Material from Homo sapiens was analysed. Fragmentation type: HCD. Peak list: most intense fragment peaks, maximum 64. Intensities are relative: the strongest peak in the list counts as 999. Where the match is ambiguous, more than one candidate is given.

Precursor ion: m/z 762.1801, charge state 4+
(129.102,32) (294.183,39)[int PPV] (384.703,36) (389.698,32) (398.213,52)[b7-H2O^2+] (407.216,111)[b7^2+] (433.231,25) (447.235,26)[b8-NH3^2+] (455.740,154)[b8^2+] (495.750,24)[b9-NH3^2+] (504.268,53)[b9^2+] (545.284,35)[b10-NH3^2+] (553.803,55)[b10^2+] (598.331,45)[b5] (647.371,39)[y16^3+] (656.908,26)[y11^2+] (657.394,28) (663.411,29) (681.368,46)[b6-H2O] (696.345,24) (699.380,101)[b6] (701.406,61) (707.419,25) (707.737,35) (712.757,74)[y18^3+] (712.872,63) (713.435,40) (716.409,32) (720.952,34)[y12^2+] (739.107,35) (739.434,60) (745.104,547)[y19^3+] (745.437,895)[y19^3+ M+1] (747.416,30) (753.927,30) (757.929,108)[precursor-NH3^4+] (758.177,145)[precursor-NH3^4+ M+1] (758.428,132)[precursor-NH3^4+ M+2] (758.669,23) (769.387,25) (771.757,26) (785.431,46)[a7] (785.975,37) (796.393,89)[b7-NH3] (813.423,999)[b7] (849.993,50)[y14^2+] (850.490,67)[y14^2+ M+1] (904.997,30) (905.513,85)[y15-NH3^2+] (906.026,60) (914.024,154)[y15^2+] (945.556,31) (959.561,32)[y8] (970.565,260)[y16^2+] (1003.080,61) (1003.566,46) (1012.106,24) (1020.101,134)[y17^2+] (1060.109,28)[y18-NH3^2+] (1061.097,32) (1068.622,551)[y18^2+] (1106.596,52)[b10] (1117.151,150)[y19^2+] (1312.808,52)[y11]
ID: LQREATNPPVIQEEKPKKKKKAQEDL (prob. 0.90)
Modifications: none
Elemental formula: C133H229N39O42
Mass error: -2.3 ppm
Bond coverage: 11 of 25
Organism: Homo sapiens
Order not shown by the fragments: L1-A5, P16-K18, K19-L26